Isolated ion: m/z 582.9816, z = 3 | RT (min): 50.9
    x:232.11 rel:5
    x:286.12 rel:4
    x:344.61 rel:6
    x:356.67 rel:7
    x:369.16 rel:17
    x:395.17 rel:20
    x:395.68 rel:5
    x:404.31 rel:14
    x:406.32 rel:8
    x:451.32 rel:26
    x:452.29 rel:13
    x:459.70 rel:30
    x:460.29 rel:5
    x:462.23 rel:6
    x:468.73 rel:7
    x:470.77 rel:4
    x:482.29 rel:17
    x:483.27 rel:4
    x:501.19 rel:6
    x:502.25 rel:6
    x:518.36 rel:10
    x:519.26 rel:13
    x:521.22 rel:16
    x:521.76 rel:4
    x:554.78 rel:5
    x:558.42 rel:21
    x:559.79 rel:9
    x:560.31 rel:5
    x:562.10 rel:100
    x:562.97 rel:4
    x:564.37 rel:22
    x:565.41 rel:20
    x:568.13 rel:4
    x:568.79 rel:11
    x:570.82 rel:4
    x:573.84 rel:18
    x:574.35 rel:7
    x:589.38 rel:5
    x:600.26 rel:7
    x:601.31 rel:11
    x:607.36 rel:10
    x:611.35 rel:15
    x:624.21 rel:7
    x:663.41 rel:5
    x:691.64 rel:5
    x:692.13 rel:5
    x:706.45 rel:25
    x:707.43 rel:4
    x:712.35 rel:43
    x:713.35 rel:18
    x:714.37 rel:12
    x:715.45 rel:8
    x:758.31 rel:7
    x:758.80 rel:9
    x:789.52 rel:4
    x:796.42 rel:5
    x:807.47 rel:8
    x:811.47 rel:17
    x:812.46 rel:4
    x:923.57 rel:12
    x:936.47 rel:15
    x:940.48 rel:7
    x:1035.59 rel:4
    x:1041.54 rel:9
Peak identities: 232.11 [y2], 369.16 [y3], 482.29 [y4], 611.35 [y5], 712.35 [y6], 356.67 [y6++], 811.47 [y7], 406.32 [y7++], 940.48 [y8], 470.77 [y8++], 1041.54 [y9], 521.22 [y9++], 570.82 [y10++], 607.36 [b3], 706.45 [b4], 807.47 [b5], 936.47 [b6], 468.73 [b6++], 1035.59 [b7], 518.36 [b7++], 568.79 [b8++], 758.80 [b11++], 502.25 [b2-H2O], 589.38 [b3-H2O], 789.52 [b5-H2O], 459.70 [b6-H2O++], 559.79 [b8-H2O++], 483.27 [y4 iso1], 707.43 [b4 iso1], 713.35 [y6 iso1], 812.46 [y7 iso1]
Rank 1: [TMTpro]-NTSVTEVTELHGR
Est. probability: 99%
Mods: a TMTpro tag on the N-terminus
Calculated monoisotopic mass: 1745.9233 Da
From protein: AB hydrolase-1 domain-containing protein (KY5_7690c, A0A291QMC4)
Protein positions: 240-252
Taxon: Streptomyces formicae

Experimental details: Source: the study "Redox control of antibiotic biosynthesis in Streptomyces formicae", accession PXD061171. Origin (species): Streptomyces formicae. The sample: material: whole-cell biomass; medium: SFM agar; time: 5 days growth. Enzymatic digestion was performed using trypsin. Instrument = Orbitrap Eclipse; fragmentation = CID. The fragment scans are low resolution (about ±0.5 m/z).